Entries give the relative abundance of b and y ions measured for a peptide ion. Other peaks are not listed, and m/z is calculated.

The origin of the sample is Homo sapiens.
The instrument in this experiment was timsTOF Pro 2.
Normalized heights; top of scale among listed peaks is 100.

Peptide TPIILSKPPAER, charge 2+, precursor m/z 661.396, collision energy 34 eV
312.192:16 [b3]
375.199:63 [y3]
425.276:18 [b4]
538.360:35 [b5]
569.304:70 [y5]
625.392:32 [b6]
697.399:43 [y6]
753.487:37 [b7]
784.431:65 [y7]
897.515:100 [y8]
1010.599:37 [y9]
1123.683:34 [y10]
1147.672:19 [b11]

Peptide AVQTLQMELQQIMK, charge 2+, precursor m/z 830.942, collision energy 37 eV
278.153:30 [y2]
299.171:63 [b3]
391.237:86 [y3]
400.219:64 [b4]
513.303:91 [b5]
519.296:48 [y4]
641.362:48 [b6]
647.354:63 [y5]
760.439:77 [y6]
772.402:62 [b7]
889.481:76 [y7]
901.445:33 [b8]
1014.529:36 [b9]
1020.522:100 [y8]
1148.580:38 [y9]
1261.664:50 [y10]
1362.712:49 [y11]
1383.730:28 [b12]

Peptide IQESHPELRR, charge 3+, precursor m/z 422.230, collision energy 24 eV
222.656:9 [y3(2+)]
242.150:9 [b2]
331.220:5 [y2]
335.703:11 [y5(2+)]
371.193:5 [b3]
404.233:8 [y6(2+)]
411.193:3 [b7(2+)]
444.304:7 [y3]
447.749:12 [y7(2+)]
512.270:100 [y8(2+)]
573.347:5 [y4]
576.299:79 [y9(2+)]
595.283:3 [b5]
670.399:8 [y5]
807.458:2 [y6]
821.379:2 [b7]
894.490:8 [y7]

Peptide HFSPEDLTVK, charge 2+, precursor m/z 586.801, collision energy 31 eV
246.181:16 [y2]
285.135:67 [b2]
347.229:20 [y3]
372.167:19 [b3]
460.313:46 [y4]
575.340:9 [y5]
598.262:9 [b5]
704.383:10 [y6]
713.289:20 [b6]
801.435:54 [y7]
826.373:42 [b7]
888.467:100 [y8]
927.421:11 [b8]
1026.489:23 [b9]
1035.536:49 [y9]

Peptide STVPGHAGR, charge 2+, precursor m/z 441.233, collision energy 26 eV
303.178:19 [y3]
385.208:9 [b4]
440.236:13 [y4]
442.230:21 [b5]
497.258:23 [y5]
579.289:10 [b6]
594.311:100 [y6]
693.379:13 [y7]
707.347:9 [b8]
794.427:25 [y8]

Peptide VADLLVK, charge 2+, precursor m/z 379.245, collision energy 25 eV
246.181:7 [y2]
359.265:23 [y3]
399.224:24 [b4]
512.308:11 [b5]
587.376:100 [y5]
658.413:87 [y6]

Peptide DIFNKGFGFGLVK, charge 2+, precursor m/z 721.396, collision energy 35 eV
229.118:12 [b2]
490.230:23 [b4]
618.325:27 [b5]
620.377:44 [y6]
675.346:43 [b6]
767.445:100 [y7]
824.466:44 [y8]
879.436:45 [b8]
952.561:60 [y9]
1066.604:19 [y10]
1083.526:38 [b10]
1196.610:52 [b11]
1213.673:24 [y11]

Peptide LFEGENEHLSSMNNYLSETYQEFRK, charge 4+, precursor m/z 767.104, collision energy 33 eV
261.160:96 [b2]
390.202:64 [b3]
435.727:64 [y6(2+)]
478.709:68 [b8(2+)]
486.251:56 [y7(2+)]
550.772:88 [y8(2+)]
578.767:51 [b10(2+)]
579.325:57 [y4]
594.288:76 [y9(2+)]
650.830:53 [y10(2+)]
707.383:53 [y5]
732.362:78 [y11(2+)]
744.825:63 [b13(2+)]
789.383:33 [y12(2+)]
801.846:72 [b14(2+)]
870.447:27 [y6]
883.378:100 [b15(2+)]
939.920:51 [b16(2+)]
955.441:76 [y15(2+)]
956.411:70 [b8]
971.495:57 [y7]
998.957:54 [y16(2+)]
1055.499:89 [y17(2+)]
1187.569:40 [y9]
1188.550:27 [y19(2+)]
1243.559:34 [b11]
1300.653:31 [y10]

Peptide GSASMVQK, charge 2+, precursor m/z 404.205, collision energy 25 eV
275.171:84 [y2]
374.240:76 [y3]
505.280:100 [y4]
592.312:69 [y5]
663.349:64 [y6]

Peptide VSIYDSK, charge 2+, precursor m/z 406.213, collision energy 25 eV
234.145:13 [y2]
349.172:22 [y3]
512.235:50 [y4]
578.282:6 [b5]
625.319:33 [y5]
665.314:17 [b6]
712.351:100 [y6]

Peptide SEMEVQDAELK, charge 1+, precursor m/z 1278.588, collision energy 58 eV
348.122:81 [b3]
460.277:92 [y4]
477.165:100 [b4]
575.304:70 [y5]
576.233:14 [b5]
703.362:28 [y6]
704.292:89 [b6]
802.430:77 [y7]
819.319:57 [b7]
890.356:46 [b8]
931.473:68 [y8]
1019.399:27 [b9]
1132.483:65 [b10]

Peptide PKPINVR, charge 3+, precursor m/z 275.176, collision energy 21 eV
226.155:10 [b2]
274.187:64 [y2]
299.687:20 [y5(2+)]
323.208:20 [b3]
363.735:22 [y6(2+)]
388.230:100 [y3]
501.314:22 [y4]
598.367:93 [y5]

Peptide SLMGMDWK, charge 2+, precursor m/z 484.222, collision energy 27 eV
332.164:3 [b3]
333.192:14 [y2]
448.219:7 [y3]
579.260:9 [y4]
636.281:56 [y5]
767.321:100 [y6]
880.406:8 [y7]